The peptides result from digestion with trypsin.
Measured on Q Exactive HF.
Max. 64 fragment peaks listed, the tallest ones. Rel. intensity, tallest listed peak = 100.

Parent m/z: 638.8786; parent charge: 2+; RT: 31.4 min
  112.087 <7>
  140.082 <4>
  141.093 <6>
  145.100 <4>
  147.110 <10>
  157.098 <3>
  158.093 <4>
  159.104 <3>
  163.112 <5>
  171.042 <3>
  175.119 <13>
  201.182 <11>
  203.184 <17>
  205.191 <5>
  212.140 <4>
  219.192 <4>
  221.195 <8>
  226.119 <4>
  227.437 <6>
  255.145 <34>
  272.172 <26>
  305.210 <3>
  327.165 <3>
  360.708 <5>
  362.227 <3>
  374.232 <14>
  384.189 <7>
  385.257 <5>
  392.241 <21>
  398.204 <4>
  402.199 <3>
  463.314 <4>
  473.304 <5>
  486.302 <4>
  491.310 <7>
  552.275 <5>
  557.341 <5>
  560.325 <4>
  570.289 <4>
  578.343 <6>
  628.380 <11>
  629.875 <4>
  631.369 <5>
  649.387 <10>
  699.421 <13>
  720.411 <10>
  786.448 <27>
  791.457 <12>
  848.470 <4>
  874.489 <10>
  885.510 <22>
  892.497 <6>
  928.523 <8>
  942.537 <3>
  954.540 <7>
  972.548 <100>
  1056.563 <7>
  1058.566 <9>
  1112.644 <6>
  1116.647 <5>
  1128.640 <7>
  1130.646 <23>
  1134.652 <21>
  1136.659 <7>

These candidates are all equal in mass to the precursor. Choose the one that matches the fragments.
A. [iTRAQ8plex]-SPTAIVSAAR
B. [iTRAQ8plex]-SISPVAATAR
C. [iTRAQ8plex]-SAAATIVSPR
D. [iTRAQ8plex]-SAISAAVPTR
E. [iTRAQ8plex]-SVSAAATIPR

E
Matches (b and y ions) = 3 for A, 3 for B, 4 for C, 3 for D and 16 for E.

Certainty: confident, 99%
Labelled peaks: Imm-R-NH3 112.087; y1-NH3 158.093; y1 175.119; y2-NH3 255.145; y2 272.172; intact tag 305.210; y3 385.257; b1 392.241; a2 463.314; b2-H2O 473.304; y4 486.302; b2 491.310; y5 557.341; b3-H2O 560.325; b3 578.343; y6 628.380; precursor-H2O 2+ 629.875; b4-H2O 631.369; b4 649.387; y7 699.421; b5 720.411; y8 786.448; b6 791.457; b7-H2O 874.489; y9 885.510; b7 892.497